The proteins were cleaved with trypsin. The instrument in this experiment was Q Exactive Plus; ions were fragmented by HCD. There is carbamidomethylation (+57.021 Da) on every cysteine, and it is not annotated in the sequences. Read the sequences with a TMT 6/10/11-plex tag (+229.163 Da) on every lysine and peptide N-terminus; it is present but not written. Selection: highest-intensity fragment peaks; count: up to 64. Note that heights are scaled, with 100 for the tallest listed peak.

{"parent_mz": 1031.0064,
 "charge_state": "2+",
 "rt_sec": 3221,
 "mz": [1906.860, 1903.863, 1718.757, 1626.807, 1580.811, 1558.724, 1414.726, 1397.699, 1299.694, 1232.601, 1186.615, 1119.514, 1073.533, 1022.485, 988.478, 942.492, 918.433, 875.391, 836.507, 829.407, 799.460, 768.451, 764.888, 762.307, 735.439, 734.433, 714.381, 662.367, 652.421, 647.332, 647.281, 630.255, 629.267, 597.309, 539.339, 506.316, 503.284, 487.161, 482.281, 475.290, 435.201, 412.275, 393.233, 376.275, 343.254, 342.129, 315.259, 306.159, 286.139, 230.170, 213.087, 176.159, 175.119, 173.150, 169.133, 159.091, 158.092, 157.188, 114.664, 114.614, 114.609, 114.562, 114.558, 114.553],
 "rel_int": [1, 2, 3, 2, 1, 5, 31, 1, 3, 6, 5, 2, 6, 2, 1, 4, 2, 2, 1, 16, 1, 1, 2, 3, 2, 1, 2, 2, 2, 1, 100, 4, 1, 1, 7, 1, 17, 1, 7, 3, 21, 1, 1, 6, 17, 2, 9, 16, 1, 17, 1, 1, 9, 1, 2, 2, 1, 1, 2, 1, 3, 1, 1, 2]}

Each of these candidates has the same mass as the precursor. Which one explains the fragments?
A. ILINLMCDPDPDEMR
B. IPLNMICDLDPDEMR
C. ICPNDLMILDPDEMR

C = ICPNDLMILDPDEMR. b and y ion matches: 10 for A, 12 for B and 21 for C.

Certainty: 0.99
Fragment ions: 158.092 [y1-NH3], 175.119 [y1], 213.087 [int. DP], 230.170 [intact tag], 306.159 [y2], 315.259 [a1], 342.129 [int. PDE], 343.254 [b1], 435.201 [y3], 475.290 [a2], 487.161 [int. CPND], 503.284 [b2], 629.267 [y5-H2O], 630.255 [y5-NH3], 647.281 [y5], 714.381 [b4], 762.307 [y6], 829.407 [b5], 875.391 [y7], 942.492 [b6], 988.478 [y8], 1022.485 [precursor-NH3++], 1073.533 [b7], 1119.514 [y9], 1186.615 [b8], 1232.601 [y10], 1299.694 [b9], 1397.699 [b10-NH3], 1414.726 [b10], 1558.724 [y13], 1626.807 [b12], 1718.757 [y14]